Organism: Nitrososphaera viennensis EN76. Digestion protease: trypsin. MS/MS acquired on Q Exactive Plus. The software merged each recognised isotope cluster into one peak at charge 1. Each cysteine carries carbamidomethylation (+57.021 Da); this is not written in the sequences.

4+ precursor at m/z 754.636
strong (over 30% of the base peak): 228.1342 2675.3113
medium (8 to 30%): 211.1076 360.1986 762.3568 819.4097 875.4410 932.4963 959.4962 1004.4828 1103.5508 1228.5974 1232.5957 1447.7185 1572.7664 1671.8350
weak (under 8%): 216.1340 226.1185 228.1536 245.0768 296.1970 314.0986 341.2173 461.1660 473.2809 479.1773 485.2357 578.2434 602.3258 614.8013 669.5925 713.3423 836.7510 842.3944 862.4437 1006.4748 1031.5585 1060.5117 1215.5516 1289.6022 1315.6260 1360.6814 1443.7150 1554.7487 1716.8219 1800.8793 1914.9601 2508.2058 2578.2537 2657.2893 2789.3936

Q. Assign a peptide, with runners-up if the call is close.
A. LNIPAGTSIRFEPGDSKEVELCEIGGAR
Estimated confidence: 0.99

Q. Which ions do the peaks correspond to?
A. b2 (228.1342), y25 (2675.3113), y9 (1004.4828), y7 (762.3568), y10 (1103.5508), b16-H2O²⁺ (819.4097), y11 (1232.5957), b2-NH3 (211.1076), y8 (875.4410), y13 (1447.7185), y4 (360.1986), y24 (2578.2537), y16 (1716.8219), y25-H2O (2657.2893), y6 (602.3258), b3 (341.2173), y5 (473.2809), internal PGDSK (485.2357), internal SK (216.1340), y12 (1360.6814), internal PAG (226.1185)

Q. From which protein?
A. Urease subunit beta (ureB1, A0A060HQ93), residues 87 to 114.